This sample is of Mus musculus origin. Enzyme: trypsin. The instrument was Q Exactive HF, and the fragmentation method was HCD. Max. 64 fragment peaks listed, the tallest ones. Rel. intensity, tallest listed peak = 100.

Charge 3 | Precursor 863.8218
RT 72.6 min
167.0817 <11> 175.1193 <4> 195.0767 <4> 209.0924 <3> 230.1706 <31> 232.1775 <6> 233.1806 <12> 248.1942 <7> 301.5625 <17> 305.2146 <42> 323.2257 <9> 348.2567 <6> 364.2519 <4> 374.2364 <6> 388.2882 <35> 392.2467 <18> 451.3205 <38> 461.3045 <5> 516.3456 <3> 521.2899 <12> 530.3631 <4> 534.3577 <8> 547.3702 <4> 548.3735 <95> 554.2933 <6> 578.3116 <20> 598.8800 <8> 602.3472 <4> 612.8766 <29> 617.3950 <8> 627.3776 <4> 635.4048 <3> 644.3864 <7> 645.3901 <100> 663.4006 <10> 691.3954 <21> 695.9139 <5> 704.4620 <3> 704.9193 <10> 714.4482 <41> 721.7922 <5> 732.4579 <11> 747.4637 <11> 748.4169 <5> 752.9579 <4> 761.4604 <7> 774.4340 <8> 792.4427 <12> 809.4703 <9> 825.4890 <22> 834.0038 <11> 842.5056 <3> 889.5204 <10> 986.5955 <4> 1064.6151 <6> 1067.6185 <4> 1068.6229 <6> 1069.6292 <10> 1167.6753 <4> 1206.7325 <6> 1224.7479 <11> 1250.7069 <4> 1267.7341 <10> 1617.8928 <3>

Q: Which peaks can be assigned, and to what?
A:
m/z 451.32: y1
m/z 548.37: y2
m/z 392.25: b1
m/z 521.29: b2
m/z 578.31: b3
m/z 691.40: b4
m/z 792.44: b5
m/z 1224.75: b6
m/z 612.88: b6^2
m/z 704.92: b8^2
m/z 761.46: b9^2
m/z 825.49: b10^2
m/z 889.52: b11^2
m/z 530.36: y2-H2O
m/z 617.40: y3-H3PO4
m/z 714.45: y4-H3PO4
m/z 842.51: y5-H3PO4
m/z 1267.73: y9-H3PO4
m/z 774.43: b5-H2O
m/z 1206.73: b6-H2O
m/z 695.91: b8-H2O^2
m/z 364.25: a1
m/z 663.40: a4
m/z 516.35: internal-TK(+304.21)-H2O
m/z 534.36: internal-TK(+304.21)
m/z 554.29: internal-PSLQQ
m/z 704.46: internal-GITK(+304.21)
m/z 305.21: whole tag

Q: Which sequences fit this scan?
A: {"(+304.21)-SEGITK(+304.21)PSLQQPS(+79.97)PK(+304.21)": "secure, 99%"}

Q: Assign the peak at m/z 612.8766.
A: m/z 612.8766 represents b6^2, namely the first 6 residues (SEGITK), charge 2+.